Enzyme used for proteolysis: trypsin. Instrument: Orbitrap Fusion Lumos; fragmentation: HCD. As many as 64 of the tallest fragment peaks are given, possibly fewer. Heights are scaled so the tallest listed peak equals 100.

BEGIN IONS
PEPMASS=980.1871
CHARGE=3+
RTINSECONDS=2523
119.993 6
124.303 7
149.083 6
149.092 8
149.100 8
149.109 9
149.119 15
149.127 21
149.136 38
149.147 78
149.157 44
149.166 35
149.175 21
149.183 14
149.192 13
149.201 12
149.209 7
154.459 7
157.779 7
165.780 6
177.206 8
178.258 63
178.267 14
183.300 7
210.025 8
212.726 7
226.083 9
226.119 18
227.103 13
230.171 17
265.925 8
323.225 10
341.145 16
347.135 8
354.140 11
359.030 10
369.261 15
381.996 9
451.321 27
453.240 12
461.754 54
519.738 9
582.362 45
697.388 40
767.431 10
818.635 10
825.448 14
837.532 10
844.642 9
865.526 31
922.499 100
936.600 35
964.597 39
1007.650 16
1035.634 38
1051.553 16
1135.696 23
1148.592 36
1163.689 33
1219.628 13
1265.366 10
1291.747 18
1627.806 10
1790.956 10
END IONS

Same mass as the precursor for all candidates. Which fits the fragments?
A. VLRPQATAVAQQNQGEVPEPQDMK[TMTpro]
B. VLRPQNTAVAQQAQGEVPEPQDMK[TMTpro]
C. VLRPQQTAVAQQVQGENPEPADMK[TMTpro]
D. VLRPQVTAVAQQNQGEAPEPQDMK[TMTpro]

D, namely VLRPQVTAVAQQNQGEAPEPQDMK[TMTpro].

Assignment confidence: 0.99
Assignments:
226.119  int(PQ)
227.103  int(PE)
341.145  int(PQD)
369.261  b_3
451.321  y_1
453.240  y_5-NH3²⁺
461.754  y_5²⁺
582.362  y_2
697.388  y_3
767.431  b_14²⁺
825.448  y_4
837.532  a_8
865.526  b_8
922.499  y_5
936.600  a_9
964.597  b_9
1035.634  b_10
1135.696  a_11
1148.592  y_7
1163.689  b_11
1219.628  y_8
1291.747  b_12
1790.956  b_17